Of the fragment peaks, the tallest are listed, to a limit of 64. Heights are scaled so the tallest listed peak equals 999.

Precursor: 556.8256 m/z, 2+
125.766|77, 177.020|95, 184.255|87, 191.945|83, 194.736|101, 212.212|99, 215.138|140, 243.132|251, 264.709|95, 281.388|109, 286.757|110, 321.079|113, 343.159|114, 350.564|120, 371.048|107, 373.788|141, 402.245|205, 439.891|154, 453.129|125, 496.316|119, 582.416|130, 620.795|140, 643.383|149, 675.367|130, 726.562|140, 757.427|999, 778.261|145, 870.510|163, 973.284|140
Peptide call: ELINQLNIR (99%)
Modified residues: none
Formula: C48H85N15O15
Calculated monoisotopic mass: 1111.6350 Da
Share of listed intensity explained: 42%
Bonds covered: 4 of 8
Measured neutral mass: 1111.637 Da
Residues the ladder does not order: E1-L2, Q5-L6, N7-R9
Peak identities: a_2 = 215.138 | b_2 = 243.132 | y_3 = 402.245 | y_5 = 643.383 | y_6 = 757.427 | y_7 = 870.510

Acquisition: Sample: Arabidopsis thaliana. Conditions of this sample: strain: Col-0; extract: anti-YFP co-immunoprecipitate. The proteins underwent trypsin digestion. Instrument = Q Exactive. The peak lists were processed by MaxQuant, which moves fragments of known charge to their 1+ m/z.